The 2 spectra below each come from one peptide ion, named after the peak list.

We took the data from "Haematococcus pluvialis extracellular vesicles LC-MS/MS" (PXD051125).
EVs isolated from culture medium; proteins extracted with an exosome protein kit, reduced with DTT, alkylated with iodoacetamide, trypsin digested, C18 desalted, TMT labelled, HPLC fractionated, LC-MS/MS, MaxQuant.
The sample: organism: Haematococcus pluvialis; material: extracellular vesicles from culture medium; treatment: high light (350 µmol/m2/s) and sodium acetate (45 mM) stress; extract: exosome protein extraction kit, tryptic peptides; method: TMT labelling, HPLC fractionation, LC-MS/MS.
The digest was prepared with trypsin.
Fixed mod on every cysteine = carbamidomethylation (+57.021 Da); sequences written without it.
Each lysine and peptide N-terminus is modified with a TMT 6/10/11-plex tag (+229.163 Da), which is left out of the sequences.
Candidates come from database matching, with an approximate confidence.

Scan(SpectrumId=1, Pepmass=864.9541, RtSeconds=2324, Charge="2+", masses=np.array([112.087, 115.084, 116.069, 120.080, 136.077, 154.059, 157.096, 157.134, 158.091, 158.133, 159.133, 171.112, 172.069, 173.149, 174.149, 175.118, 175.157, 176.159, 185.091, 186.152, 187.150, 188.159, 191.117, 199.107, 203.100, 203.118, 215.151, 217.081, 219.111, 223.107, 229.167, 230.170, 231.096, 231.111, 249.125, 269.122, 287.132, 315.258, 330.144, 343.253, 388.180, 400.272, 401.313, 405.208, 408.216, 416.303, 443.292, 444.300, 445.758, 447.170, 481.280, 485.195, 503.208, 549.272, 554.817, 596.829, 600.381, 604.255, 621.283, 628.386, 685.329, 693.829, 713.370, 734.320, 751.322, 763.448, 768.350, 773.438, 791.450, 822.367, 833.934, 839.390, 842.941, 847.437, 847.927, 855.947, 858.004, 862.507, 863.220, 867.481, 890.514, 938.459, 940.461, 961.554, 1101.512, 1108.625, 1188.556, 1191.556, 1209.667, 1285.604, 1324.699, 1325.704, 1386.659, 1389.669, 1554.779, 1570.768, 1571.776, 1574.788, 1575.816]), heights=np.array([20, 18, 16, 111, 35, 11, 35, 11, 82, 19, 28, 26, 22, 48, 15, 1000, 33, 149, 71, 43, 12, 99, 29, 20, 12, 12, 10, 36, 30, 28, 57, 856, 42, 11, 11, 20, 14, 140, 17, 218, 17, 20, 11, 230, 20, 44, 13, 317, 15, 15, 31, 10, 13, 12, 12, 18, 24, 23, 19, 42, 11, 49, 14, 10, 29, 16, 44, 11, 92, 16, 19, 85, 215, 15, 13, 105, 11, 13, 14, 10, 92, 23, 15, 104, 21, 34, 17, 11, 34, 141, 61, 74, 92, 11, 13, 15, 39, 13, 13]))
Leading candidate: ITPSYVAFTDTER
Est. probability: 0.99
Error: +0.2 ppm | Backbone bonds with an ion: 11 of 12 | Residues the ladder does not order: T11-E12
Assigned peaks: imm(R-17) at 112.087; imm(F) at 120.080; imm(Y) at 136.077; PS-28 internal at 157.096; y1-17 at 158.091; VA internal at 171.112; y1 at 175.118; PS internal at 185.091; AF-28 internal at 191.117; TP internal at 199.107; TE-28 internal at 203.100; TD internal at 217.081; AF internal at 219.111; intact tag at 230.170; TE internal at 231.096; FT-18 internal at 231.111; FT internal at 249.125; y2-17 at 287.132; a1 at 315.258; b1 at 343.253; y3-17 at 388.180; y3 at 405.208; a2 at 416.303; b2 at 444.300; TDTE internal at 447.170; y4-17 at 503.208; y5-17 at 604.255; y5 at 621.283; b4 at 628.386; y12^2 at 693.829; y6-17 at 751.322; y6 at 768.350; b5-18 at 773.438; b5 at 791.450; y7-17 at 822.367; y7 at 839.390; parent-18^2 at 855.947; b6 at 890.514; y8 at 938.459; b7 at 961.554; y9 at 1101.512; b8 at 1108.625; y10 at 1188.556; b9 at 1209.667; y11 at 1285.604; b10 at 1324.699; b10 13C at 1325.704; y12 at 1386.659; b12 at 1554.779

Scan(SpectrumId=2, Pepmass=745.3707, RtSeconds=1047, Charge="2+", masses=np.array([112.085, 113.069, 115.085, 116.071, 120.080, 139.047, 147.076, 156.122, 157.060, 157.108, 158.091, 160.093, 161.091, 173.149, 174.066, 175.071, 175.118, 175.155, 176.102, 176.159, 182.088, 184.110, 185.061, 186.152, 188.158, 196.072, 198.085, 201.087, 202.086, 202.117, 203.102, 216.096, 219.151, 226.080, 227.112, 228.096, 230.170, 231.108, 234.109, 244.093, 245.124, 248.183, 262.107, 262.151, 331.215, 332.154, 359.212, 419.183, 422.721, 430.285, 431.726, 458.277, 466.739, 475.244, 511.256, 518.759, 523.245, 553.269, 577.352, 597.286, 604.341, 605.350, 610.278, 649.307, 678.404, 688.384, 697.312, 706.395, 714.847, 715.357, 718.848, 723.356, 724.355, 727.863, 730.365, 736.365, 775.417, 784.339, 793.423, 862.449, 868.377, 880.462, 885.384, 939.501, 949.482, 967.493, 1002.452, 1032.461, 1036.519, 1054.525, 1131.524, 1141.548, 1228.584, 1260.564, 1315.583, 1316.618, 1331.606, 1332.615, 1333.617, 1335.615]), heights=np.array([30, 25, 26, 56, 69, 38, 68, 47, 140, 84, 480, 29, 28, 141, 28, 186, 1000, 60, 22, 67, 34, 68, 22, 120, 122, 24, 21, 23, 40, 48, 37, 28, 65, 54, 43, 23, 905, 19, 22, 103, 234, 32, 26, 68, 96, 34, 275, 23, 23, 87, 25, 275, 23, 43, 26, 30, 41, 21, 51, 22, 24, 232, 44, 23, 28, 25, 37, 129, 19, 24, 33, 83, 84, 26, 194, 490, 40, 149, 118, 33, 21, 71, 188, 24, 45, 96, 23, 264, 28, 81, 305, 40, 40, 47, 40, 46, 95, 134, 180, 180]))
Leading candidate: EVFTSSSSSSSR
Est. probability: 0.99
Error: +0.6 ppm | Backbone bonds with an ion: 11 of 11 | Residues the ladder does not order: none
Assigned peaks: imm(R-17) at 112.085; imm(F) at 120.080; SS-28 internal at 147.076; SS-18 internal at 157.060; y1-18 at 157.108; y1-17 at 158.091; SS internal at 175.071; y1 at 175.118; intact tag at 230.170; y2-17 at 245.124; y2 at 262.151; a1 at 331.215; y3-17 at 332.154; b1 at 359.212; y4-17 at 419.183; a2 at 430.285; b2 at 458.277; y5 at 523.245; a3 at 577.352; b3 at 605.350; y6 at 610.278; a4 at 678.404; b4-18 at 688.384; y7 at 697.312; b4 at 706.395; parent-18^2 at 736.365; b5-18 at 775.417; y8 at 784.339; b5 at 793.423; b6-18 at 862.449; y9-17 at 868.377; b6 at 880.462; y9 at 885.384; a7 at 939.501; b7-18 at 949.482; b7 at 967.493; y10 at 1032.461; b8-18 at 1036.519; b8 at 1054.525; y11 at 1131.524; b9 at 1141.548; b10 at 1228.584